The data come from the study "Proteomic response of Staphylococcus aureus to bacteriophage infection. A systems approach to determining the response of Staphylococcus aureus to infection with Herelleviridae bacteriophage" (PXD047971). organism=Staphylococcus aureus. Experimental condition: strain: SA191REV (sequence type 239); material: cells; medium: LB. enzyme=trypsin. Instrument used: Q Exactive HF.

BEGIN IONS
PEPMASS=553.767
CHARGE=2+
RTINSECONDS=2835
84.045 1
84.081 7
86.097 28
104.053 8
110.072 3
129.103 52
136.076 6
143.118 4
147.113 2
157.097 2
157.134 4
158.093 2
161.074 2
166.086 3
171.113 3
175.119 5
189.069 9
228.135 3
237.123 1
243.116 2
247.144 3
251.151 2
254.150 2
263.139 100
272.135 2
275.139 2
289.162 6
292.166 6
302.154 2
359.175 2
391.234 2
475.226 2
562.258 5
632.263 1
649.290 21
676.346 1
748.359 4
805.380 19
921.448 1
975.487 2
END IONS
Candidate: MGIGVSSGENR
Est. probability: 99%
Modified residues: none
Molecular formula: C43H75N15O17S
Calculated monoisotopic mass: 1105.5186 Da
Matched intensity: 38%
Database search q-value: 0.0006
Measured neutral mass: 1105.519 Da
Fragment matches:
immonium L/I 86.097
y(6) 649.290
y(8) 805.380
b(2) 189.069
immonium M 104.053
y(2) 289.162
y(1) 175.119
y(5) 562.258
y(7) 748.359
int GIG 228.135
y(10) 975.487
y(2)-NH3 272.135
y(4) 475.226
b(3) 302.154
a(2) 161.074
y(1)-NH3 158.093
b(4) 359.175
y(6)-NH3 632.263
immonium E-H2O 84.045